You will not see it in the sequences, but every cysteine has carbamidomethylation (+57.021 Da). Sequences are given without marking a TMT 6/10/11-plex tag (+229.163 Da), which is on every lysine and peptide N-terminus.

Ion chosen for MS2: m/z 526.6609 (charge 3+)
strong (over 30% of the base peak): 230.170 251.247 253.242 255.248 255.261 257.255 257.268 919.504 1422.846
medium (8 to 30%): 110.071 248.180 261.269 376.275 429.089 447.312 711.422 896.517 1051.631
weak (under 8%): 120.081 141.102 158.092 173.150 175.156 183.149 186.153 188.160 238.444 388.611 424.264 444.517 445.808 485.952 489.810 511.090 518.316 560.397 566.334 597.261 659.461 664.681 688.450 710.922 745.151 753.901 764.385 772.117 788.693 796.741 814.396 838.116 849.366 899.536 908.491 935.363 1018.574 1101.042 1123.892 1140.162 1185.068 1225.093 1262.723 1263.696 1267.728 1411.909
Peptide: KGCDVLAK - 0.90
Formula: C61[13C]12H127N14[15N]3O18S
Precursor error: +1.9 ppm
Bonds covered: 4 of 7
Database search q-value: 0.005
Neutral mass: 1576.961 Da
Stretches of unproven order: K1-D4
Fragment annotation: 230.170: cleaved tag, 376.275: y1+, 447.312: y2+, 560.397: y3+, 566.334: b6++, 659.461: y4+, 919.504: b4+, 1018.574: b5+

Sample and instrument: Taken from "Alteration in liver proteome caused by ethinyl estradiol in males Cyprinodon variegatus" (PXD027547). This one is from Cyprinodon variegatus. Sample conditions: run type: fraction series; material: liver; sex: male; TMT mix: 5 ethinyl estradiol 100 ng/L pools and 5 solvent control (DMSO) pools; time: 7 days exposure. The sample was digested using trypsin. Spectra from LTQ Orbitrap Elite.